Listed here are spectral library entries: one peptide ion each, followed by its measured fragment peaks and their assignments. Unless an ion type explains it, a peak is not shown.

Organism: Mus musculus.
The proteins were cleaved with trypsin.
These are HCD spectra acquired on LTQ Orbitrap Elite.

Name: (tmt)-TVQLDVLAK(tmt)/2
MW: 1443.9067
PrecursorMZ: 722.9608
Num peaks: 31
228.135 7 int(VQ)
230.170 100 tag ion
242.152 2 int(QL)
303.223 21 a(1)
328.188 4 int(LDV)
331.218 52 b(1)
357.177 6 int(QLD)
358.267 3 y(1)-18
376.276 38 y(1)
402.292 13 a(2)
412.277 7 b(2)-18
429.299 3 y(2)-18
430.287 30 b(2)
447.313 39 y(2)
456.244 6 int(VQLD)
530.348 8 a(3)
558.346 37 b(3)
560.398 24 y(3)
643.434 6 a(4)
659.467 26 y(4)
671.432 14 b(4)
769.436 4 b(5)-17
774.495 20 y(5)
786.457 86 b(5)
857.529 4 a(6)
885.525 28 b(6)
887.576 12 y(6)
998.609 21 b(7)
1015.633 11 y(7)
1069.646 7 b(8)
1114.702 8 y(8)
Certainty: almost certain, 99%

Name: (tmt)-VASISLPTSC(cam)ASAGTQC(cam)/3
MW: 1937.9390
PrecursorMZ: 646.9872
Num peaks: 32
133.043 20 imm(C(cam))
141.066 6 int(AS-18)
159.077 6 int(AS)
171.113 10 int(PT-28)
179.049 54 y(1)
181.097 8 int(PT-18)
199.108 9 int(PT)
212.103 11 int(TQ-18)
230.114 8 int(TQ)
230.170 33 tag ion
232.076 4 int(C(cam)A)
248.070 6 int(SC(cam))
289.096 22 y(2)-18
290.080 31 y(2)-17
301.096 5 int(SC(cam)A-18)
301.243 11 a(1)
307.107 6 y(2)
319.106 7 int(SC(cam)A)
329.239 21 b(1)
400.276 22 b(2)
446.170 5 int(PTSC(cam))
459.315 7 a(3)
469.297 9 b(3)-18
487.308 58 b(3)
582.383 11 b(4)-18
600.392 42 b(4)
659.430 9 a(5)
669.414 71 b(5)-18
687.425 100 b(5)
772.512 13 a(6)
782.499 31 b(6)-18
800.508 41 b(6)
Certainty: almost certain, 99%